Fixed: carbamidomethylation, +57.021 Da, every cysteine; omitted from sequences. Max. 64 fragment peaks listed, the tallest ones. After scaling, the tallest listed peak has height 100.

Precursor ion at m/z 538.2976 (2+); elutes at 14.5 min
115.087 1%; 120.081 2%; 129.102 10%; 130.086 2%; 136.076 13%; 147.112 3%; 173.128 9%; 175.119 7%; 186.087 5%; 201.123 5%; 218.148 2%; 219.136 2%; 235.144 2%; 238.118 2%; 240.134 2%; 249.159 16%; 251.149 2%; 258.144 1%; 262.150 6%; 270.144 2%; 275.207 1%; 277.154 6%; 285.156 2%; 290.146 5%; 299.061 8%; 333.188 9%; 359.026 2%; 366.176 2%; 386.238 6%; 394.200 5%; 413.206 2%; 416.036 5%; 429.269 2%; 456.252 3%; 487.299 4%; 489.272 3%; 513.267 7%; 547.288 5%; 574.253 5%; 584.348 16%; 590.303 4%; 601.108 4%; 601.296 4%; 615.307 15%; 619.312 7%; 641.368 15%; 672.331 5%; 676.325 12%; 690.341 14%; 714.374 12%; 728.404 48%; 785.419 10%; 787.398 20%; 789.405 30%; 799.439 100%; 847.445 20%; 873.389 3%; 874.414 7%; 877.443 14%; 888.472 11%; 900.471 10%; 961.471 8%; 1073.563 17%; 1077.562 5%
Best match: YLASGPAAVAR
Match probability: 0.99
Mods: none | Molecular formula: C48H78N14O14 | Calculated mass: 1074.5822 Da | Precursor mass error: -1.4 ppm | Backbone bonds with an ion: 6 of 10 | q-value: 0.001 | Protein match: TOG domain-containing protein (CHLRE_01g015600v5, A0A2K3E5R0) | Location: 2674-2684 | Protein's organism: Chlamydomonas reinhardtii | Order not fixed by the main ion series: Y1-L2, A7-A10
Interpreted peaks: y1 = 175.119, y5 = 487.299, y6 = 584.348, y7 = 641.368, y8 = 728.404, y9 = 799.439, b2 = 277.154, a2 = 249.159, internal PAA = 240.134, Imm-Y = 136.076
Probably co-isolated: SIYVDNPAAK, 2+, precursor 539.28. Ions: y1 = 147.112, b2 = 201.123, y2 = 218.148, y4 = 386.238, y6 = 615.307, y7 = 714.374, y8 = 877.443

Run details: The sample material stems from Chlamydomonas reinhardtii. Sample conditions: material: cells, membrane-enriched pellet; treatment: control (UV-B blocked); time: 16 h; medium: High Salt Medium. Proteins were cut into peptides with trypsin. These spectra were measured on Q Exactive HF.